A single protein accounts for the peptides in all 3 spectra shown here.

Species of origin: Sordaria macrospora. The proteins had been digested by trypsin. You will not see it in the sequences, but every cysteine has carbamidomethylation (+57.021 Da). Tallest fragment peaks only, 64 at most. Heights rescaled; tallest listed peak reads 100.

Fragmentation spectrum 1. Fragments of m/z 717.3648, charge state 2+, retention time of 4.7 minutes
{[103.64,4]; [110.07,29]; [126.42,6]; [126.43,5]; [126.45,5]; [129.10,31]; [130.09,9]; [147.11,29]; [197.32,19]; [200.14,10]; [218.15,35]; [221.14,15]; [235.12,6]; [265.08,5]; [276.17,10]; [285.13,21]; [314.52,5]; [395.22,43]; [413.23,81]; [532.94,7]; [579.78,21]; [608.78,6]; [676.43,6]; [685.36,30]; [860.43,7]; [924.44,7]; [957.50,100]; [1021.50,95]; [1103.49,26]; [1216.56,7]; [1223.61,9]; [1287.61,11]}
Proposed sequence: KFHPM(+15.99)SSGTNLAK - 99%
Peak labels: 147.11 y1 | 218.15 y2 | 924.44 y9 | 1021.50 y10 | 579.78 y11^2+ | 276.17 b2 | 413.23 b3 | 1103.49 b10 | 1216.56 b11 | 608.78 b11^2+ | 1287.61 b12 | 129.10 y1-18 | 130.09 y1-17 | 200.14 y2-18 | 957.50 y10-64 | 395.22 b3-18 | 1223.61 b12-64 | 685.36 parent-64^2+ | 235.12 int HP | 285.13 int FH | 110.07 imm H

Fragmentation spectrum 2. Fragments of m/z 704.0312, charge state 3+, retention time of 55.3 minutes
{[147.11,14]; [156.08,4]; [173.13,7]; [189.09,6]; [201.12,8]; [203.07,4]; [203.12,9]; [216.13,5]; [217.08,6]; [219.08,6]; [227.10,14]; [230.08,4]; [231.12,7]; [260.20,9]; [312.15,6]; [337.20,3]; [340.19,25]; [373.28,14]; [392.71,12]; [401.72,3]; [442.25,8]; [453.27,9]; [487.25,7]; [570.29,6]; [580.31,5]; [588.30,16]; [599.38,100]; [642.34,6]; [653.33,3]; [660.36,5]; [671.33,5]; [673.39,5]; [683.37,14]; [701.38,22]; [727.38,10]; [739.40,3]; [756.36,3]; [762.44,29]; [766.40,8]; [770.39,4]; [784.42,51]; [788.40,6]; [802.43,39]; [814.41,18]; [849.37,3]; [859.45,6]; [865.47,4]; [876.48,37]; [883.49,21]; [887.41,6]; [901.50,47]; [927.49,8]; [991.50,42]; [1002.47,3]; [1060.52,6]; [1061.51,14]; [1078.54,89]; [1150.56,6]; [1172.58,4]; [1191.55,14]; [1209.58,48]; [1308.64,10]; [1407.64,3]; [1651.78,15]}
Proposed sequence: AASKETITVMSDNYPELLK - 99%
Peak labels: 147.11 y1 | 260.20 y2 | 373.28 y3 | 599.38 y5 | 762.44 y6 | 876.48 y7 | 991.50 y8 | 1078.54 y9 | 1209.58 y10 | 1308.64 y11 | 487.25 b5 | 588.30 b6 | 701.38 b7 | 802.43 b8 | 401.72 b8^2+ | 901.50 b9 | 756.36 b14^2+ | 859.45 y7-17 | 1060.52 y9-18 | 1061.51 y9-17 | 1191.55 y10-18 | 570.29 b6-18 | 683.37 b7-18 | 784.42 b8-18 | 392.71 b8-18^2+ | 883.49 b9-18 | 442.25 b9-18^2+ | 673.39 a7 | 173.13 int TV-28 | 201.12 int TV | 203.07 int SD | 203.12 int VM-28 | 216.13 int SK | 219.08 int MS | 227.10 int PE | 230.08 int DN | 231.12 int VM | 340.19 int PEL | 453.27 int PELL

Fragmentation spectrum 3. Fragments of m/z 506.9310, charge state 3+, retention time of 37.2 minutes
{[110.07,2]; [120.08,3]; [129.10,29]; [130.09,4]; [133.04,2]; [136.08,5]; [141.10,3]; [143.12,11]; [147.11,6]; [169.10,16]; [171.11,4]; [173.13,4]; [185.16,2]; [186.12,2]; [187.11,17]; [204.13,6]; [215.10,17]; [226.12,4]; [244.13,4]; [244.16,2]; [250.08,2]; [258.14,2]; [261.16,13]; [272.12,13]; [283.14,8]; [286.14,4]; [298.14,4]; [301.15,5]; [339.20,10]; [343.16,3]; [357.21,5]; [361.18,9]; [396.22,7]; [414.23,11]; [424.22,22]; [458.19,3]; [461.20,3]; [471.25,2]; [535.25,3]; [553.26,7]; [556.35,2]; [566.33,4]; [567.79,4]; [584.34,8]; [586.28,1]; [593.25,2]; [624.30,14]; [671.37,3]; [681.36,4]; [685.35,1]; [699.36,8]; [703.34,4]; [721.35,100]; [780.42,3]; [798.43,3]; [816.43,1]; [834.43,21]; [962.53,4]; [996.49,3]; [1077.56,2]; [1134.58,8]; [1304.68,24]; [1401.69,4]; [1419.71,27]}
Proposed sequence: VDGLGDKLPAEYGGK - 99%
Peak labels: 147.11 y1 | 204.13 y2 | 261.16 y3 | 424.22 y4 | 553.26 y5 | 624.30 y6 | 721.35 y7 | 361.18 y7^2+ | 834.43 y8 | 962.53 y9 | 1077.56 y10 | 1134.58 y11 | 567.79 y11^2+ | 1304.68 y13 | 1419.71 y14 | 215.10 b2 | 272.12 b3 | 685.35 b7 | 798.43 b8 | 129.10 y1-18 | 130.09 y1-17 | 186.12 y2-18 | 535.25 y5-18 | 703.34 y7-18 | 816.43 y8-18 | 1401.69 y14-18 | 780.42 b8-18 | 187.11 a2 | 244.13 a3 | 141.10 int PA-28 | 143.12 int GL-28 | 169.10 int PA | 171.11 int GL | 286.14 int DGL | 298.14 int PAE | 301.15 int GDK | 343.16 int DGLG | 357.21 int DKL | 414.23 int LGDK | 461.20 int PAEY | 136.08 imm Y

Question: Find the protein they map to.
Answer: Phosphatidylinositol transfer protein SFH5 (SMACR_03640, A0A8S8ZAY3).

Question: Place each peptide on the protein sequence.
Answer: AASKETITVMSDNYPELLK (267-285), KFHPMSSGTNLAK (314-326), VDGLGDKLPAEYGGK (333-347).

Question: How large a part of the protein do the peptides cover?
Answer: 47 out of 361 residues (13%).